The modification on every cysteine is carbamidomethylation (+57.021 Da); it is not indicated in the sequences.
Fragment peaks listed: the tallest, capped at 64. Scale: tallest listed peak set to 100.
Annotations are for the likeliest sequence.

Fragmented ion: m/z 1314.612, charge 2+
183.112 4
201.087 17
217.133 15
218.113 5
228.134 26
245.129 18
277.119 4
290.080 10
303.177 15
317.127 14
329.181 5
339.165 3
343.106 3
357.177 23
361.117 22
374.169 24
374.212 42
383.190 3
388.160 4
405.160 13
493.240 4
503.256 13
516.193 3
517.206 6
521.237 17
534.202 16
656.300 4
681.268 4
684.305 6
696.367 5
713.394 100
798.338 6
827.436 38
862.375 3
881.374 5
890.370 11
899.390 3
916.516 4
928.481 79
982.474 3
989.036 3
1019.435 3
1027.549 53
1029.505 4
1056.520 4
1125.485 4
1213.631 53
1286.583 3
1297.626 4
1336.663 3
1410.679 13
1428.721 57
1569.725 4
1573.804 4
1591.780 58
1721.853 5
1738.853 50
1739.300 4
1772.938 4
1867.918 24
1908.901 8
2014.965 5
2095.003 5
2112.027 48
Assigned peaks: {"y2": 303.177, "y3": 374.212, "y4": 503.256, "y6": 713.394, "y7": 827.436, "y8": 928.481, "y9": 1027.549, "y10": 1213.631, "y12": 1428.721, "y13": 1591.780, "y14": 1738.853, "y16": 2014.965, "y17": 2112.027, "y17++": 1056.520, "b3": 228.134, "b4": 357.177, "b5": 517.206, "b8": 890.370, "y6-NH3": 696.367, "y17-NH3": 2095.003, "b4-H2O": 339.165, "b9-H2O": 1019.435, "a4": 329.181, "a8": 862.375, "int(AE)": 201.087, "int(PF-CO)": 217.133, "int(PF)": 245.129, "int(FE)": 277.119, "int(EC)": 290.080, "int(AEC-H2O)": 343.106, "int(AEC)": 361.117, "int(PFE)": 374.169, "int(CPF)": 405.160, "int(PFEF)": 521.237, "int(ECPF)": 534.202, "int(PFEFY)": 684.305}
ID: GVAECPFEFYNTWVTNPLEAQR (prob. 99%)
Modifications: only the fixed ones | Intensity explained: 85% | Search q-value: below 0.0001 | Protein: Aliphatic amidase (PHATRDRAFT_54969, B7G8X8) | Species: Phaeodactylum tricornutum | Observed mass: 2627.209 Da | Order not shown by the fragments: G1-A3, F7-E8, N11-T12, P17-L18, Q21-R22

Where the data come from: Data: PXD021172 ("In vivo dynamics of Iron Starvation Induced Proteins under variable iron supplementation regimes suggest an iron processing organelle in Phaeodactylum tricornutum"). Sample: Phaeodactylum tricornutum. The sample: material: cells. Protease for the digest: trypsin. Measured on Q Exactive Plus.